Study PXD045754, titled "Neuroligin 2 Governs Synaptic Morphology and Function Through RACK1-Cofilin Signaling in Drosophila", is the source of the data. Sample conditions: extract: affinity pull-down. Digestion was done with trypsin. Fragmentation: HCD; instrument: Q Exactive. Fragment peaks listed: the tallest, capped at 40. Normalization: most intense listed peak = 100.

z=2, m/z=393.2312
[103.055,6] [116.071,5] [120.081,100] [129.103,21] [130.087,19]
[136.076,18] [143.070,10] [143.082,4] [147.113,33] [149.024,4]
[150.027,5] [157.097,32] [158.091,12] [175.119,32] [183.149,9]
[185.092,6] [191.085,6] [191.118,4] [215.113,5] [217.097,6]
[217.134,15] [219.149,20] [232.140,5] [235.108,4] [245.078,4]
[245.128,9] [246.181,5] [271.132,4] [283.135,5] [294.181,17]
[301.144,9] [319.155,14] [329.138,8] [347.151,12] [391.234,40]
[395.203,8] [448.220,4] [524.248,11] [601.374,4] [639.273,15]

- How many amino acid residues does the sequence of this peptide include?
  Residues: 7.

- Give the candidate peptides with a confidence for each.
  #1 SPPIPFK	0.90

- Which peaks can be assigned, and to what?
  147.113 = y1, 294.181 = y2, 391.234 = y3, 601.374 = y5, 185.092 = b2, 129.103 = y1-H2O, 130.087 = y1-NH3, 157.097 = a2, 217.134 = PF-CO internal, 245.128 = PF internal, 120.081 = imm. F

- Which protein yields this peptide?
  Putative inorganic phosphate cotransporter (Picot, Q9V7S5), residues 282 to 288.

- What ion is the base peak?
  You are looking at imm. F at m/z 120.081, which corresponds to the immonium ion of phenylalanine.

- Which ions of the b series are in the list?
  b2.

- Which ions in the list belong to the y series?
  y1, y2, y3 and y5.